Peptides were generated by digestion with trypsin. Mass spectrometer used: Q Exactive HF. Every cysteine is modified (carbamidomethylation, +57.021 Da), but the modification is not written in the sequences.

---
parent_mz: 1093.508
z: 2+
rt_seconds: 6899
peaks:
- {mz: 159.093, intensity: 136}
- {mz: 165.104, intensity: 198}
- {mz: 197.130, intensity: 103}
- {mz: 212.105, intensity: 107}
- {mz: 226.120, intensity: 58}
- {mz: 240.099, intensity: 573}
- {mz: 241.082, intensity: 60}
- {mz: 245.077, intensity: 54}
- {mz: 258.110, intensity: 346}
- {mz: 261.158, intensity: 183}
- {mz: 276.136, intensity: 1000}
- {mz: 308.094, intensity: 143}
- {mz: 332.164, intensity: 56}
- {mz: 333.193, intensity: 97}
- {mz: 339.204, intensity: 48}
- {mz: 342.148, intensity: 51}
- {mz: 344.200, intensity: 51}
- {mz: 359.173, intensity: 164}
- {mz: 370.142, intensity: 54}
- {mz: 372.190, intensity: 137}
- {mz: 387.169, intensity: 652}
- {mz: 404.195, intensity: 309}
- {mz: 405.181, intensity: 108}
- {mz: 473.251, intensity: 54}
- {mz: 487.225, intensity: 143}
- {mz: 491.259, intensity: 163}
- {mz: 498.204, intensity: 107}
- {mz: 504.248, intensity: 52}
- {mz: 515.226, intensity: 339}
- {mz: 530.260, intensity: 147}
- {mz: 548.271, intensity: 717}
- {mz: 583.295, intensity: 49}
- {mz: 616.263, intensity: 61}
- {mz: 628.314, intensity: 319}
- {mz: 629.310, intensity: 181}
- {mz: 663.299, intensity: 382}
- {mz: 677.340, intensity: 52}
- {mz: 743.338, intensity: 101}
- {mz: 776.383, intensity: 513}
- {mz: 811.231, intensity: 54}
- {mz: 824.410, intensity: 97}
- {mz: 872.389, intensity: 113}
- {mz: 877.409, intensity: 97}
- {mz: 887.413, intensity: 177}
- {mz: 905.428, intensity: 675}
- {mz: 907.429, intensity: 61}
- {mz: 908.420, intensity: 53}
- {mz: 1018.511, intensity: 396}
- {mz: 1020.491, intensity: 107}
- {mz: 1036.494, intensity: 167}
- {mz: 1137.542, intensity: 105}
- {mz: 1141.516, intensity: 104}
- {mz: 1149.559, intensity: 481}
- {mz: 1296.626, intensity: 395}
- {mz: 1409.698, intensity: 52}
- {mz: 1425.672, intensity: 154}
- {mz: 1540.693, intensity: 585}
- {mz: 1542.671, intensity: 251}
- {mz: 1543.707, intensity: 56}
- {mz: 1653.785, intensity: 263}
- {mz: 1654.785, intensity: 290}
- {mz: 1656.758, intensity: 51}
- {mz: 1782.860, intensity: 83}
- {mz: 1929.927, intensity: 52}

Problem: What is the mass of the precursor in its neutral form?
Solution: Take the m/z, subtract 1.00728, multiply what remains by 2, and you get 2185.001 Da.

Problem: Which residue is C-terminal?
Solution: Lysine (K).

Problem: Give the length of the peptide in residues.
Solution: 18 residues long.

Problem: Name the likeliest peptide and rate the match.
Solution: EQFQIDEFMIELDGTENK
Confidence: firm
Close rivals: none in contention

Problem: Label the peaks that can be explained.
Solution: 240.099 [b_2-H2O], 241.082 [b_2-NH3], 245.077 [int. DE], 258.110 [b_2], 261.158 [y_2], 276.136 [int. QF], 372.190 [y_3-H2O], 387.169 [b_3-H2O], 404.195 [int. QFQ], 405.181 [b_3], 504.248 [int. FQID], 515.226 [b_4-H2O], 530.260 [y_5-H2O], 548.271 [y_5], 628.314 [b_5-H2O], 663.299 [y_6], 743.338 [b_6-H2O], 776.383 [y_7], 872.389 [b_7-H2O], 887.413 [y_8-H2O], 905.428 [y_8], 1018.511 [y_9], 1149.559 [y_10], 1296.626 [y_11], 1425.672 [y_12], 1540.693 [y_13], 1653.785 [y_14], 1654.785 [y_14 M+1]

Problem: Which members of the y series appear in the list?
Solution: y2, y5, y6, y7, y8, y9, y10, y11, y12, y13 and y14.

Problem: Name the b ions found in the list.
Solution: b2 and b3.

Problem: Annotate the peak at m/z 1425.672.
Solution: m/z 1425.672: y_12, the last 12 residues (EFMIELDGTENK), charge 1+.